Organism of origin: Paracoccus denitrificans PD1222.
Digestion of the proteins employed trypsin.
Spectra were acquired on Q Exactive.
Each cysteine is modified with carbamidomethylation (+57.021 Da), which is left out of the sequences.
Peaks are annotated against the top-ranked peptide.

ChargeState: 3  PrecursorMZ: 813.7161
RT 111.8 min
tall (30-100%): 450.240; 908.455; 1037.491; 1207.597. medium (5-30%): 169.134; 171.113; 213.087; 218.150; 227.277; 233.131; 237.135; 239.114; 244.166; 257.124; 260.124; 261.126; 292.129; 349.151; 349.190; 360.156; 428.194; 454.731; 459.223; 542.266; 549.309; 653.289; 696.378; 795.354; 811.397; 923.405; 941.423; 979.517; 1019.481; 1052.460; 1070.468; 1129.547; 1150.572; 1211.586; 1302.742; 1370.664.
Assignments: 171.113: internal-GI; 213.087: internal-PD; 218.150: y2; 257.124: internal-QQ; 260.124: b3; 292.129: internal-YQ; 349.151: internal-GYQ; 349.190: y3; 360.156: internal-PDF; 428.194: b4-H2O; 450.240: y4; 454.731: y8++; 459.223: internal-PDFV; 549.309: y5; 696.378: y6; 795.354: b7-H2O; 811.397: y7; 908.455: y8; 923.405: b8-H2O; 941.423: b8; 1019.481: y9-H2O; 1037.491: y9; 1052.460: b9-NH3; 1150.572: y10; 1207.597: y11; 1370.664: y12
Possible peptides:
* TGTWFGYQQYGIEPDFVTMAK, probability 99%
PTMs: none
Theoretical neutral mass: 2438.1253 Da
Mass error: +0.5 ppm
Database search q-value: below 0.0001
Taxon: Paracoccus denitrificans
Neutral mass: 2438.126 Da